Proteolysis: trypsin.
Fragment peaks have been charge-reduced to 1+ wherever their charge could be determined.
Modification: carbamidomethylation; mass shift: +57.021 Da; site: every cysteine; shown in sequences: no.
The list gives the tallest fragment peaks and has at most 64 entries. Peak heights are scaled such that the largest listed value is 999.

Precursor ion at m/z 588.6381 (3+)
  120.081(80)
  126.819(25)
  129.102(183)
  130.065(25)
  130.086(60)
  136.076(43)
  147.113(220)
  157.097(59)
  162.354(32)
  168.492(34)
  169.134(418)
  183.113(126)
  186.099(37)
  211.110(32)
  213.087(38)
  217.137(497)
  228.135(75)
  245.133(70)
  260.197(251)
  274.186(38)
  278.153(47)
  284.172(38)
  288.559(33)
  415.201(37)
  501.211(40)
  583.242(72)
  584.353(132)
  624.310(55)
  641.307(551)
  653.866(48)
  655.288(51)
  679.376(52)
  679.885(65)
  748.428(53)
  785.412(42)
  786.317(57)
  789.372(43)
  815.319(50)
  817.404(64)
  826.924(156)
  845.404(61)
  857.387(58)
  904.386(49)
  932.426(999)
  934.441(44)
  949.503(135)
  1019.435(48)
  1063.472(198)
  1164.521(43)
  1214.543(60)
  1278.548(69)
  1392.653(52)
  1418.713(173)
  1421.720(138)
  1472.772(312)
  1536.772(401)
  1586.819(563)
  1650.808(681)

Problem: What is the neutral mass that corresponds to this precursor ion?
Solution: Subtract 1.00728 from the m/z and multiply the result by 3: 1762.892 Da.

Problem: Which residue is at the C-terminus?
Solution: The residue is lysine (K).

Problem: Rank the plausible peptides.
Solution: LNDDRPYAADM[+15.9949]LILK
Confidence in the match: 99%

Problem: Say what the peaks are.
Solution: 129.102 = y1-H2O; 130.086 = y1-NH3; 136.076 = Y immonium; 147.113 = y1; 211.110 = b2-NH3; 228.135 = b2; 260.197 = y2; 653.866 = y11++; 748.428 = y6; 817.404 = y14-NH3++; 857.387 = b7-NH3; 1214.543 = b11-CH4SO; 1278.548 = b11; 1472.772 = y13-CH4SO; 1536.772 = y13; 1586.819 = y14-CH4SO; 1650.808 = y14

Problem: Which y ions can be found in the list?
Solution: y1, y2, y6, y11, y13 and y14.

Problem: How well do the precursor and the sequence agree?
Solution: Against the calculated m/z of 588.6381, the error is +0.1 ppm.

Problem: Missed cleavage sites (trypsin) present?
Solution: No missed cleavages.